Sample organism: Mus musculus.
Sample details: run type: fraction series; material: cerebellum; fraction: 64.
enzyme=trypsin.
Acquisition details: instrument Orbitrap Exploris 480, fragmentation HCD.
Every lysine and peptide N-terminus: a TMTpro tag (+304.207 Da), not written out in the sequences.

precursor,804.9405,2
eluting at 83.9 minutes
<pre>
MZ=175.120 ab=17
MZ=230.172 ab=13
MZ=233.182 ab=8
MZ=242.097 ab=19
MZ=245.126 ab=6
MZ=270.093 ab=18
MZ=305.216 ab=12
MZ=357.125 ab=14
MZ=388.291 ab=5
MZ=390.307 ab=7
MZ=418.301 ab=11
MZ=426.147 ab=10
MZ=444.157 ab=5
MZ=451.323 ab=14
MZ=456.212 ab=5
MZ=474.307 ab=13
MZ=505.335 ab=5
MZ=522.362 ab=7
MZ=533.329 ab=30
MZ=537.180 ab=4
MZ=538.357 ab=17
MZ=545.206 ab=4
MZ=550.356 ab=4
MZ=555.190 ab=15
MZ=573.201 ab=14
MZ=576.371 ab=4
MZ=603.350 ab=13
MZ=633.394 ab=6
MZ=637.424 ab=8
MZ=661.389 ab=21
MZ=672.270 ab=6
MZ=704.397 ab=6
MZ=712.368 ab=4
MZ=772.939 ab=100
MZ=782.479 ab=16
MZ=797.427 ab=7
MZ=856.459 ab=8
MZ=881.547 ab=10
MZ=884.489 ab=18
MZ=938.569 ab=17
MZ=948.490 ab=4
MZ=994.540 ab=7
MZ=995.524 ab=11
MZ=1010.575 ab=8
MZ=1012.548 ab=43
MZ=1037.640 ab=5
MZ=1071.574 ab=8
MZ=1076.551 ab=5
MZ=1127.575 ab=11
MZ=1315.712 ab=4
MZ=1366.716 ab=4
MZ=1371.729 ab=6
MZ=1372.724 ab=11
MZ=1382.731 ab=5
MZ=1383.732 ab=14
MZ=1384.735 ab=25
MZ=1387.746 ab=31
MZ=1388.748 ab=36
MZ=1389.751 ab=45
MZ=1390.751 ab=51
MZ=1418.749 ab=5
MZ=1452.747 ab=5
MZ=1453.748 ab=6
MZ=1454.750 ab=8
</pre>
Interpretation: LDQPM(+15.99)TEIVSR
Estimated confidence: near certain
Share of listed intensity explained: 38% | Cleavages seen: 7 of 10 | Source protein: Ubiquitin-like modifier-activating enzyme 1 (Uba1, Q02053) | Residues: 1011-1021 | Neutral mass: 1607.866 Da
Fragment matches: 175.120 -> y1; 245.126 -> y2-NH3; 305.216 -> whole tag; 390.307 -> a1; 418.301 -> b1; 474.307 -> y4; 505.335 -> a2; 533.329 -> b2; 603.350 -> y5; 633.394 -> a3; 661.389 -> b3; 704.397 -> y6; 772.939 -> precursor-CH4SO 2+; 884.489 -> y8-CH4SO; 948.490 -> y8; 1012.548 -> y9-CH4SO; 1071.574 -> b7-CH4SO; 1076.551 -> y9; 1127.575 -> y10-CH4SO